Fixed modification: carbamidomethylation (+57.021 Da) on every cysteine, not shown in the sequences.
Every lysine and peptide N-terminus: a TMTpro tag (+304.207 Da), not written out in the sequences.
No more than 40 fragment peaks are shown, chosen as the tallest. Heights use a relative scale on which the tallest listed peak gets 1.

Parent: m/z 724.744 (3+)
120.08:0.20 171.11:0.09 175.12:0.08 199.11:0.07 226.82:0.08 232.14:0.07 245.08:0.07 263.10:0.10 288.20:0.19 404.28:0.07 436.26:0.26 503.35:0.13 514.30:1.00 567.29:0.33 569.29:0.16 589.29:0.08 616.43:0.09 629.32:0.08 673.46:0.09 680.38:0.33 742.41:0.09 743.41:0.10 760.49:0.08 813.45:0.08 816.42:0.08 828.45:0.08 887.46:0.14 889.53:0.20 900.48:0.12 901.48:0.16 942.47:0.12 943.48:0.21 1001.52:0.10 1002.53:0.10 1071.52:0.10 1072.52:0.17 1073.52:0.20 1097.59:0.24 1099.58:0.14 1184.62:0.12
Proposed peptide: VVLGSEVSPIANIIEDGR (99%)
PTMs: only the fixed ones
Share of listed intensity explained: 24%
Bond coverage: 13 of 17
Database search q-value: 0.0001
From protein: Putative glycosyltransferase (capM1, Q6MPX6)
Taxon: Bdellovibrio bacteriovorus
Observed mass: 2171.210 Da
Labelled peaks: 175.12 (y1), 232.14 (y2), 404.28 (b1), 503.35 (b2), 589.29 (y5), 616.43 (b3), 673.46 (b4), 760.49 (b5), 816.42 (y7), 887.46 (y8), 889.53 (b6), 1097.59 (y10), 1184.62 (y11)
Probable co-eluting peptide: MMLFDEPTSALDPELR [z=3] - 288.20 (y2), 514.30 (y4), 567.29 (b2), 629.32 (y5), 680.38 (b3), 742.41 (y6), 813.45 (y7), 900.48 (y8), 942.47 (b5), 1001.52 (y9), 1071.52 (b6)

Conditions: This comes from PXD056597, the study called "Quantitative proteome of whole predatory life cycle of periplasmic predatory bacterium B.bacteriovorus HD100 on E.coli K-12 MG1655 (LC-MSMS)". Organism: Bdellovibrio bacteriovorus HD100. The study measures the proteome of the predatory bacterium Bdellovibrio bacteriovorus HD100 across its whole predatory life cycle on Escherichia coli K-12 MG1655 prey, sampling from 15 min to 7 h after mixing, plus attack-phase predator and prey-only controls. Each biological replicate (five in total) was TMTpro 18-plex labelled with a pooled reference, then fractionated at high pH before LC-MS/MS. Sample conditions: strain: HD100 and K-12 MG1655; material: cell pellet; genotype: wild type; medium: Ca/HEPES buffer. Enzymatic digestion was performed using trypsin. Tandem mass spectra were obtained on Orbitrap Fusion Lumos.